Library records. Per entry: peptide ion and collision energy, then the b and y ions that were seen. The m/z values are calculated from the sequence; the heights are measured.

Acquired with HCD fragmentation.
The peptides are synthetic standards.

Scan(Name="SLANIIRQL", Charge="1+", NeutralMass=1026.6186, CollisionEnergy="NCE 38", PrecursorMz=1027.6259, moz=np.array([201.123, 260.160, 272.160, 386.203, 416.262, 499.287, 529.346, 612.372, 642.430, 756.473, 768.473, 827.510, 896.531]), RelativeIntensity=np.array([75, 9, 52, 100, 18, 58, 14, 8, 8, 6, 31, 4, 4]), assignment=["b2+", "y2+", "b3+", "b4+", "y3+", "b5+", "y4+", "b6+", "y5+", "y6+", "b7+", "y7+", "b8+"])

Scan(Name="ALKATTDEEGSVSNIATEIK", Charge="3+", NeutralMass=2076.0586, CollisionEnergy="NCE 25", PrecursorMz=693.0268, moz=np.array([147.113, 185.128, 260.197, 313.223, 351.195, 384.261, 389.239, 394.729, 415.716, 438.245, 480.238, 485.308, 487.779, 490.287, 508.748, 552.264, 559.806, 561.324, 601.799, 624.328, 645.315, 674.408, 701.383, 702.336, 758.878, 788.451, 794.397, 830.425, 875.483, 882.929, 909.442, 946.976, 959.468, 974.552, 1016.490, 1061.584, 1103.521, 1118.605, 1202.590, 1247.648]), RelativeIntensity=np.array([17, 8, 13, 3, 2, 5, 8, 2, 3, 4, 10, 5, 6, 21, 10, 16, 2, 54, 5, 3, 9, 16, 8, 5, 11, 29, 4, 15, 100, 4, 3, 2, 10, 16, 8, 7, 17, 12, 3, 2]), assignment=["y1+", "b2+", "y2+", "b3+", "b7++", "b4+", "y3+", "y7++", "b8++", "y8++", "b9++", "b5+", "y9++", "y4+", "b10++", "b11++", "y11++", "y5+", "b12++", "y12++", "b13++", "y6+", "b7+", "b14++", "b15++", "y7+", "b16++", "b8+", "y8+", "y17++", "b18++", "y18++", "b9+", "y9+", "b10+", "y10+", "b11+", "y11+", "b12+", "y12+"])

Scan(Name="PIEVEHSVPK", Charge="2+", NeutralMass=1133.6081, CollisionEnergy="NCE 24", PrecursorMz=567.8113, moz=np.array([147.113, 211.144, 244.166, 340.187, 343.234, 430.266, 439.255, 462.743, 519.285, 696.367, 705.357, 792.389, 795.436, 891.457, 924.479, 1037.563]), RelativeIntensity=np.array([7, 44, 95, 27, 4, 6, 7, 21, 15, 18, 7, 7, 32, 52, 100, 14]), assignment=["y1+", "b2+", "y2+", "b3+", "y3+", "y4+", "b4+", "y8++", "y9++", "y6+", "b6+", "b7+", "y7+", "b8+", "y8+", "y9+"])

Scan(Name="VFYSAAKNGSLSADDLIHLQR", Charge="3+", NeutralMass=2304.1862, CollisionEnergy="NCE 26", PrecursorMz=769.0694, moz=np.array([175.119, 247.144, 277.164, 303.178, 333.706, 390.248, 410.207, 416.262, 447.761, 469.740, 497.239, 505.275, 513.256, 540.793, 553.320, 568.277, 569.798, 584.309, 613.314, 639.314, 640.852, 666.405, 684.367, 706.346, 712.878, 763.860, 767.409, 769.900, 779.489, 820.402, 833.947, 869.466, 876.944, 881.452, 894.516, 904.984, 938.473, 945.473, 948.500, 1002.015, 1009.543, 1025.505, 1030.032, 1066.045, 1080.580, 1103.566, 1138.589, 1167.612, 1411.685, 1526.712, 1538.792, 1639.796, 1752.880]), RelativeIntensity=np.array([22, 95, 40, 28, 17, 18, 21, 34, 29, 1, 11, 12, 4, 15, 98, 9, 3, 29, 5, 12, 10, 50, 4, 6, 10, 32, 3, 57, 18, 13, 33, 42, 4, 4, 17, 28, 4, 15, 61, 10, 25, 9, 100, 7, 16, 11, 9, 19, 5, 8, 3, 3, 3]), assignment=["y1+", "b2+", "y4++", "y2+", "y5++", "y6++", "b3+", "y3+", "y7++", "b9++", "b4+", "y8++", "b10++", "y9++", "y4+", "b5+", "b11++", "y10++", "b12++", "b6+", "y11++", "y5+", "y12++", "b14++", "y13++", "b15++", "b7+", "y14++", "y6+", "b16++", "y15++", "y16++", "b17++", "b8+", "y7+", "y17++", "b9+", "b18++", "y18++", "b19++", "y8+", "b10+", "y19++", "b20++", "y9+", "y20++", "b11+", "y10+", "b14+", "b15+", "y14+", "b16+", "b17+"])

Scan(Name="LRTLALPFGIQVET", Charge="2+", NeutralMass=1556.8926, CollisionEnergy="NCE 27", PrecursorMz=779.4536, moz=np.array([120.066, 249.108, 270.192, 348.177, 371.240, 383.253, 456.787, 476.235, 484.324, 485.298, 541.840, 555.361, 605.869, 655.403, 668.445, 719.924, 765.498, 793.409, 890.462, 912.567, 969.588, 1003.546, 1082.672, 1210.731, 1309.799, 1438.842]), RelativeIntensity=np.array([2, 7, 2, 8, 1, 2, 1, 11, 5, 23, 21, 16, 29, 30, 100, 15, 3, 1, 31, 16, 32, 5, 47, 37, 19, 1]), assignment=["y1+", "y2+", "b2+", "y3+", "b3+", "b7++", "b8++", "y4+", "b4+", "b9++", "b10++", "b5+", "b11++", "b12++", "b6+", "b13++", "b7+", "y7+", "y8+", "b8+", "b9+", "y9+", "b10+", "b11+", "b12+", "b13+"])

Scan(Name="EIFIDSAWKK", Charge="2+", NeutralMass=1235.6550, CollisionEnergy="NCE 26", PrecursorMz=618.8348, moz=np.array([147.113, 243.134, 275.208, 390.202, 424.237, 461.287, 497.771, 532.324, 554.313, 734.383, 776.383, 847.467, 962.462, 994.536]), RelativeIntensity=np.array([18, 67, 14, 32, 8, 8, 100, 5, 17, 84, 5, 46, 3, 93]), assignment=["y1+", "b2+", "y2+", "b3+", "y7++", "y3+", "y8++", "y4+", "y9++", "y6+", "b7+", "y7+", "b8+", "y8+"])